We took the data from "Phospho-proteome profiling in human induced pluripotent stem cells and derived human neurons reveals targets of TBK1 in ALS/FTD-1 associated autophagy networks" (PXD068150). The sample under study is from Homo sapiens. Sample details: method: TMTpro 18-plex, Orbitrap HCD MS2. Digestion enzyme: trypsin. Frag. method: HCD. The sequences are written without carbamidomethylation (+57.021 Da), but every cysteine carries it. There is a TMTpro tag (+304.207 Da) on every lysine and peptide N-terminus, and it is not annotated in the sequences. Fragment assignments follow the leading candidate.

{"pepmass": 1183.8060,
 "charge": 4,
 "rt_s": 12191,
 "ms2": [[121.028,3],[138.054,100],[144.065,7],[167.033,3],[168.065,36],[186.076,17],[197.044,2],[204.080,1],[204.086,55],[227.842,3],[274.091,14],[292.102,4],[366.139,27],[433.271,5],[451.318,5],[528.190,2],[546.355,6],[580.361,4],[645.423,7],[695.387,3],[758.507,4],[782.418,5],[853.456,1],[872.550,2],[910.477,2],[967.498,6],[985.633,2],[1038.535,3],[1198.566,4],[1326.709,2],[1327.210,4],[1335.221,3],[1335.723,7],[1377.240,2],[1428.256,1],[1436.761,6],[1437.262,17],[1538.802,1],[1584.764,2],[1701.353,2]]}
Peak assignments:
- 138.054: oxonium HexNAc fragment
- 144.065: oxonium HexNAc fragment
- 168.065: oxonium HexNAc-2H2O
- 186.076: oxonium HexNAc-H2O
- 204.086: oxonium HexNAc
- 366.139: oxonium HexHexNAc
- 433.271: b1
- 451.318: y1
- 528.190: oxonium Hex2HexNAc
- 546.355: b2
- 580.361: y2
- 645.423: b3
- 695.387: y3
- 758.507: b4
- 782.418: y4
- 853.456: y5
- 872.550: b5
- 910.477: y6
- 967.498: y7
- 985.633: b6
- 1038.535: y8
- 1198.566: y9
- 1335.221: Y0^2+
- 1335.723: Y0^2+ isotope
- 1436.761: Y1^2+
- 1437.262: Y1^2+ isotope
Best candidate: QLVLNLTGNTLCAGGASDEK carrying about 2061 Da of N-glycan of unsettled composition, taking the precursor as the M+2 isotope peak 90%
Measured neutral mass: 4731.195 Da